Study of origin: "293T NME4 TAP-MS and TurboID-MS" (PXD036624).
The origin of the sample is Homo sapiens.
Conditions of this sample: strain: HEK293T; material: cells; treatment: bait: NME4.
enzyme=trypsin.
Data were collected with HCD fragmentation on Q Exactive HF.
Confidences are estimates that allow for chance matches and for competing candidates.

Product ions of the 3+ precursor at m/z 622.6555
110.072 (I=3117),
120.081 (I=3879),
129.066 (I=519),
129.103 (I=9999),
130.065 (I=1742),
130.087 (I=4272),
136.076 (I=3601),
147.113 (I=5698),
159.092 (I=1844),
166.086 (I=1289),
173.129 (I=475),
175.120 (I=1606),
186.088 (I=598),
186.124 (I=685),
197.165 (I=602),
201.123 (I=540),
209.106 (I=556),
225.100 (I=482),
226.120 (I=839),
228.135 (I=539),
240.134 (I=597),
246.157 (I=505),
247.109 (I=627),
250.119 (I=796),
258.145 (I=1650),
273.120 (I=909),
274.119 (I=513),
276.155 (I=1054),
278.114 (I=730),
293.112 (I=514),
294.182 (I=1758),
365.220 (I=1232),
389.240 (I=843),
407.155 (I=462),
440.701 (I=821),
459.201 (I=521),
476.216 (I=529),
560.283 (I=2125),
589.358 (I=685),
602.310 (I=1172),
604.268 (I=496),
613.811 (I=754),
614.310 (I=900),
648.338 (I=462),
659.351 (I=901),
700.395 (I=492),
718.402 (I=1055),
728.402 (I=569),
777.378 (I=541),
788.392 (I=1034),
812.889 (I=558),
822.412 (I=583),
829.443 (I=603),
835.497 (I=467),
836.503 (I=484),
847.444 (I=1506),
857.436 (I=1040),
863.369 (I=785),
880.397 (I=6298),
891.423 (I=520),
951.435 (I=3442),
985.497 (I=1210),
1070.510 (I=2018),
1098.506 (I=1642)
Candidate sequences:
1. KLNYEENKEESLLEK (0.99)
Cleavages seen: 10 of 14
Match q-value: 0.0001
Species: Homo sapiens
Labelled peaks: y1-H2O 129.103 | y2-NH3^2+ 130.065 | y1-NH3 130.087 | Imm-Y 136.076 | y1 147.113 | y2-H2O 258.145 | y2 276.155 | y3 389.240 | int NYE 407.155 | y5 589.358 | b5 648.338 | y6-H2O 700.395 | y6 718.402 | b6 777.378 | y13^2+ 812.889 | y7 847.444 | b7 891.423